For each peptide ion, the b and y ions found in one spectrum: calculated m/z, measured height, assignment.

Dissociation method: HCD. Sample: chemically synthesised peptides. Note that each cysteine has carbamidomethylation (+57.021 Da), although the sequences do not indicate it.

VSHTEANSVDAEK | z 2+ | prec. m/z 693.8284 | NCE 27
147.113 8 y(1)
276.155 5 y(2)
324.167 19 b(3)
347.193 14 y(3)
425.214 11 b(4)
462.219 8 y(4)
520.736 4 b(10)++
554.257 8 b(5)
556.254 2 b(11)++
561.288 1 y(5)
600.778 100 y(11)++
625.294 5 b(6)
644.294 37 y(12)++
648.320 4 y(6)
739.337 4 b(7)
762.363 9 y(7)
826.369 3 b(8)
833.400 17 y(8)
925.437 3 b(9)
962.443 25 y(9)
1040.464 8 b(10)
1063.490 44 y(10)
1111.501 4 b(11)
1200.549 4 y(11)
1240.544 7 b(12)

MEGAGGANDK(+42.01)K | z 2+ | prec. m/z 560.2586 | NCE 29
147.113 23 y(1)
261.090 56 b(2)
317.218 40 y(2)
318.112 39 b(3)
366.188 8 y(7)++
389.149 8 b(4)
401.706 3 y(8)++
432.245 3 y(3)
494.738 2 y(10)++
546.288 15 y(4)
674.347 19 y(6)
731.368 74 y(7)
802.405 21 y(8)
859.427 100 y(9)
988.469 17 y(10)

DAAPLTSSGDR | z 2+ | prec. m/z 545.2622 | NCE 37
175.119 20 y(1)
187.071 75 b(2)
258.108 9 b(3)
347.167 3 y(3)
355.161 2 b(4)
416.712 23 y(8)++
434.199 9 y(4)
452.230 1 y(9)++
521.231 27 y(5)
622.279 100 y(6)
735.363 41 y(7)
832.416 90 y(8)
903.453 6 y(9)

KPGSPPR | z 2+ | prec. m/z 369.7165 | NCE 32
175.119 46 y(1)
272.172 9 y(2)
305.669 12 y(6)++
369.224 100 y(3)
456.257 6 y(4)
513.278 22 y(5)
610.331 57 y(6)

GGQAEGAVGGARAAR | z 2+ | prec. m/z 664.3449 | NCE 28
115.050 2 b(2)
175.119 42 y(1)
243.109 24 b(3)
314.146 10 b(4)
317.193 8 y(3)
414.744 6 y(9)++
443.188 9 b(5)
443.254 100 y(10)++
507.776 4 y(11)++
543.294 17 y(12)++
571.247 12 b(7)
607.323 8 y(13)++
635.834 9 y(14)++
658.374 15 y(7)
670.315 14 b(8)
757.443 6 y(8)
885.501 9 y(10)
1011.497 5 b(12)
1014.544 9 y(11)
1153.571 33 b(14)

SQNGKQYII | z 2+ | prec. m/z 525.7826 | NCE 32
132.102 45 y(1)
216.098 46 b(2)
245.186 13 y(2)
330.141 4 b(3)
387.162 7 b(4)
515.257 9 b(5)
643.316 44 b(6)
721.424 5 y(6)
806.379 100 b(7)
835.467 19 y(7)
919.463 12 b(8)